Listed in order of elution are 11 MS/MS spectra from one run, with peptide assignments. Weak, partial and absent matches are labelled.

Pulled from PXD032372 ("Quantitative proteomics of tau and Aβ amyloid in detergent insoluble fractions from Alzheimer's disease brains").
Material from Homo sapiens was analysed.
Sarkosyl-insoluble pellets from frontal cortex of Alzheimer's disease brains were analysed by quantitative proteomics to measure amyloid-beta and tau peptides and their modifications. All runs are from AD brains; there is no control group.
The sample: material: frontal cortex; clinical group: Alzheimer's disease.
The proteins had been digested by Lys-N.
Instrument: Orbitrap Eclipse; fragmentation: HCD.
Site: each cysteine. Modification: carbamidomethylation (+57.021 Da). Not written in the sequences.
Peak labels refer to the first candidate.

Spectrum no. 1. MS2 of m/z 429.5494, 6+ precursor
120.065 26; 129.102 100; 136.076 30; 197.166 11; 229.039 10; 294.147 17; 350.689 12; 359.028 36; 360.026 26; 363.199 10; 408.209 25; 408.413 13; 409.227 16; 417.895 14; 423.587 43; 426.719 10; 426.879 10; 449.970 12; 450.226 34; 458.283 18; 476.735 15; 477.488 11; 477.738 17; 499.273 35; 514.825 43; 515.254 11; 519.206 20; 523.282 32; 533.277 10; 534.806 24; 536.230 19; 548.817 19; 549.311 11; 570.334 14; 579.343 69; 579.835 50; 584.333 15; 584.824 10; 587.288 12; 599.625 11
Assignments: 136.076 [immonium Y], 294.147 [y5²⁺], 350.689 [y6²⁺], 363.199 [y3], 408.209 [y7²⁺], 426.719 [parent-NH3⁶⁺], 450.226 [y4], 476.735 [y8²⁺], 515.254 [parent⁵⁺], 519.206 [b4-NH3], 533.277 [y9²⁺], 536.230 [b4], 587.288 [y5]
Proposed sequence: KYEDIKSKEEQELHDIHSTRS [90%]
Source protein: Neuronal membrane glycoprotein M6-a (GPM6A, P51674)

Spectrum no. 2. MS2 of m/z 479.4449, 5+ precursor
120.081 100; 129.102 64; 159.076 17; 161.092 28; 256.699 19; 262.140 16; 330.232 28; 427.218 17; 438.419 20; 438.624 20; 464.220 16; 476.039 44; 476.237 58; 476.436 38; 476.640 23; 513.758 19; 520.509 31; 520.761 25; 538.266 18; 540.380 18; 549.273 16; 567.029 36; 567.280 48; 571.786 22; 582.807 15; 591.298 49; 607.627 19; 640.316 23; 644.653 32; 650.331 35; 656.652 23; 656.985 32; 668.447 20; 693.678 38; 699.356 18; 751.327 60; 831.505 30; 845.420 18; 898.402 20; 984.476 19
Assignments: 120.081 [immonium F], 161.092 [y2], 427.218 [y11³⁺], 464.220 [b8-NH3²⁺], 476.039 [parent-NH3⁵⁺], 476.237 [parent-NH3⁵⁺ 13C], 476.436 [parent-NH3⁵⁺ 13C2], 476.640 [parent-NH3⁵⁺ 13C3], 513.758 [b9-NH3²⁺], 549.273 [b10-NH3²⁺], 571.786 [y10²⁺], 640.316 [y11²⁺], 650.331 [b17³⁺], 693.678 [y18³⁺], 699.356 [b18³⁺]
Proposed sequence: KDACLREAVAHENNRALFHAA [90%]
Source protein: Gamma-soluble NSF attachment protein (NAPG, Q99747)

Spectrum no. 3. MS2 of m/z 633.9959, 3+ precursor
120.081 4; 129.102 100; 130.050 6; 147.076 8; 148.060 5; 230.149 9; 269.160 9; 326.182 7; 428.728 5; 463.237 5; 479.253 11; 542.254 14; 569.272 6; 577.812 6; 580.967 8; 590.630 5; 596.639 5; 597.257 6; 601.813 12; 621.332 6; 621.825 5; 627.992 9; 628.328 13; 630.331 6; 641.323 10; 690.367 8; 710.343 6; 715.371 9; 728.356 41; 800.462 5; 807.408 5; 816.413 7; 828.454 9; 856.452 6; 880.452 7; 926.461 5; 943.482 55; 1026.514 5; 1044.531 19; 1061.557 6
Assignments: 230.149 [internal TK], 269.160 [y2], 326.182 [y3], 428.728 [y8²⁺], 463.237 [b8-H2O²⁺], 479.253 [y9²⁺], 542.254 [y5], 577.812 [b10-H2O²⁺], 621.332 [b11-H2O²⁺], 627.992 [parent-H2O³⁺], 628.328 [parent-H2O³⁺ 13C], 630.331 [b11²⁺], 641.323 [y6], 710.343 [y7-H2O], 715.371 [b6], 728.356 [y7], 800.462 [a7], 807.408 [b15-H2O²⁺], 816.413 [b15²⁺], 828.454 [b7], 856.452 [y8], 926.461 [b8-NH3], 943.482 [b8], 1026.514 [b9-H2O], 1044.531 [b9]
Proposed sequence: QIRETSLDTKSVSEGHL [90%]

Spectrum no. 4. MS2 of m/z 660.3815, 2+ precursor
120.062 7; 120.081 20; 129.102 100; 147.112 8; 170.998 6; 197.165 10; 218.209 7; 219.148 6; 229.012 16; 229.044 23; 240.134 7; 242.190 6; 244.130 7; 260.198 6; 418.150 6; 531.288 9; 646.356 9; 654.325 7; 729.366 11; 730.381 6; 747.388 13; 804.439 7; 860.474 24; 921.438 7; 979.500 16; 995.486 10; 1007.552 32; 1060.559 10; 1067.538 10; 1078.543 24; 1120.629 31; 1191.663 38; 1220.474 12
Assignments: 120.081 [immonium F], 129.102 [y1-H2O], 147.112 [y1], 260.198 [y2], 747.388 [y6], 860.474 [y7], 1007.552 [y8], 1060.559 [b9], 1120.629 [y9], 1191.663 [y10]
Proposed sequence: KALFLETEQLK [99%]
Source protein: CD166 antigen (ALCAM, Q13740)

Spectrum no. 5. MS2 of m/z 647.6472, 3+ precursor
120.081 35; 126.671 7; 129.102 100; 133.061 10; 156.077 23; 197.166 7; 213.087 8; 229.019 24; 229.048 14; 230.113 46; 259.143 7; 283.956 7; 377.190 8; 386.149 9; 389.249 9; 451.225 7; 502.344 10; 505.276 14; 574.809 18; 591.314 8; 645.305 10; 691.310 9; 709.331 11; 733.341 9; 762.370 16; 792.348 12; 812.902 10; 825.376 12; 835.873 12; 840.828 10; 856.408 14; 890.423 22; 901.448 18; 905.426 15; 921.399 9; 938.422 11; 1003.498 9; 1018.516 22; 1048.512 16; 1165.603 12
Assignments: 120.081 [b2-H2O²⁺], 133.061 [y1], 213.087 [y2-NH3], 230.113 [y2], 386.149 [internal PCQ], 505.276 [b4], 762.370 [b6], 812.902 [b14²⁺], 856.408 [b15²⁺], 890.423 [b7], 921.399 [y9-NH3], 938.422 [y9], 1003.498 [b8]
Proposed sequence: KQFTPCQLLADHANSPN [90%]
Source protein: Trifunctional enzyme subunit alpha, mitochondrial (HADHA, P40939)

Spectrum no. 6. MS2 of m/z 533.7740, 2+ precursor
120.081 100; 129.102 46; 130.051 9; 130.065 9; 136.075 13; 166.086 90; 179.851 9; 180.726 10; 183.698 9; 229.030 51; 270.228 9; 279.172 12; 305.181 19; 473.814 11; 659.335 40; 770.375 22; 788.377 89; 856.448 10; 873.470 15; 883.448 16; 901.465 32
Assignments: 120.081 [immonium F], 166.086 [y1], 279.172 [y2], 659.335 [b7], 788.377 [b8], 873.470 [a9], 883.448 [b9-H2O], 901.465 [b9]
Proposed sequence: KSLGSADELF [90%]
Source protein: Early endosome antigen 1 (EEA1, Q15075)

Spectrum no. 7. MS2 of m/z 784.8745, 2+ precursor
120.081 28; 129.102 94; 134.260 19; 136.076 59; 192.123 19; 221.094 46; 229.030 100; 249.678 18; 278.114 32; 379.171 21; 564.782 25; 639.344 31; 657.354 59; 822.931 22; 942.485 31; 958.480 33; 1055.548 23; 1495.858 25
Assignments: 136.076 [immonium Y], 221.094 [y2], 278.114 [y3], 564.782 [b12²⁺], 639.344 [b7-H2O], 657.354 [b7], 958.480 [b10]
Proposed sequence: KAALDGTPGM[Oxidation]IGYGMA [85%]; else KAALDGTPGMIGYGM[Oxidation]A [5%]
The doubt is over which residue is modified.
Source protein: Dihydropteridine reductase (QDPR, P09417)

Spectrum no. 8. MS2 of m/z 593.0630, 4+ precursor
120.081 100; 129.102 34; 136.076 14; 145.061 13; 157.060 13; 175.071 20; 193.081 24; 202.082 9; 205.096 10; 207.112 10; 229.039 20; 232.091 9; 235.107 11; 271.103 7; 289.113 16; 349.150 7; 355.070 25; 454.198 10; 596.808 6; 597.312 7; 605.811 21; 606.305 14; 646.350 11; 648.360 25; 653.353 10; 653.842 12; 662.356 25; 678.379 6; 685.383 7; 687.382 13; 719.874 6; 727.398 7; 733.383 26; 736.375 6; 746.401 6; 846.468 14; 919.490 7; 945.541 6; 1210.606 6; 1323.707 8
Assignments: 120.081 [immonium F], 136.076 [immonium Y], 646.350 [y5], 733.383 [y6], 846.468 [y7], 945.541 [y8]
Proposed sequence: KEKFSQLAEAYEVLSDEVKR [60%]; else other [40%]

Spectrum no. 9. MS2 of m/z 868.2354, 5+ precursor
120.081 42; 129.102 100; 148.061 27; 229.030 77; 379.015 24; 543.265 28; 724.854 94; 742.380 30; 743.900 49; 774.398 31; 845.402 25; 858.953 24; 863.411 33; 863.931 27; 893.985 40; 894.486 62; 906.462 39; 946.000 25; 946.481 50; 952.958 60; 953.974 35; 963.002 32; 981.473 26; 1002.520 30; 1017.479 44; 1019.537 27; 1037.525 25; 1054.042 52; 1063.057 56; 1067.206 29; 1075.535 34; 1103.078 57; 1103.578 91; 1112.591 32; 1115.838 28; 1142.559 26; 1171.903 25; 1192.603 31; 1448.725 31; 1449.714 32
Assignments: 120.081 [immonium F], 724.854 [y12²⁺], 774.398 [y13²⁺], 946.000 [b17²⁺], 952.958 [y17²⁺], 1017.479 [y18²⁺], 1037.525 [b19-NH3²⁺], 1075.535 [b10], 1103.078 [b20²⁺], 1103.578 [b20²⁺ 13C], 1448.725 [y12]
Proposed sequence: KESISVSSEQLAQFRSLLSNVEGDNAVPM[Oxidation]QHNNRPTQPL [60%]; else other [40%]

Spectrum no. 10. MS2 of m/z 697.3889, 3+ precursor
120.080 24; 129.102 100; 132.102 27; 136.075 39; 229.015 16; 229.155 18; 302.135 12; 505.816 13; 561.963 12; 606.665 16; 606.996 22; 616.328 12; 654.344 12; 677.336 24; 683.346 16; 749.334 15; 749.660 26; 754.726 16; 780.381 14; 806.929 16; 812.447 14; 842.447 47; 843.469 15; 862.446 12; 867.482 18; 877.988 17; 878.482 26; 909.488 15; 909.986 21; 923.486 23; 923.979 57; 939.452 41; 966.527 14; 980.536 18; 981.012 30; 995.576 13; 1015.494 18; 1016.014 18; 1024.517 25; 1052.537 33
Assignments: 120.080 [immonium F], 132.102 [y1], 812.447 [b7], 843.469 [b14²⁺], 923.486 [b15²⁺], 939.452 [y7], 1052.537 [y8]
Proposed sequence: KLTEPKDLLIFRACCLL [90%]
Source protein: Mannose-6-phosphate isomerase (MPI, P34949)

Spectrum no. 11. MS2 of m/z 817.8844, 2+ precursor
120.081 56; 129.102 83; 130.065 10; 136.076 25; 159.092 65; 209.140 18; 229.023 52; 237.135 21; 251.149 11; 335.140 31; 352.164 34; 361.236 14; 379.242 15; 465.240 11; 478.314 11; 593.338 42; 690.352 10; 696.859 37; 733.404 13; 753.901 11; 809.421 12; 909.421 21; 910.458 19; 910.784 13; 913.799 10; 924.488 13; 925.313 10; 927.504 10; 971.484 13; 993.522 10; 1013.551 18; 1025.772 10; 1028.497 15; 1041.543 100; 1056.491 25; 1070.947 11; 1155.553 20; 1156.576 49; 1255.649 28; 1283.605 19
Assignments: 120.081 [immonium F], 159.092 [immonium W], 352.164 [y2], 909.421 [b7], 1056.491 [b8], 1155.553 [b9], 1283.605 [b10]
Proposed sequence: KFQDNFEFVQWF [90%]
Source protein: Microtubule-associated protein RP/EB family member 1 (MAPRE1, Q15691)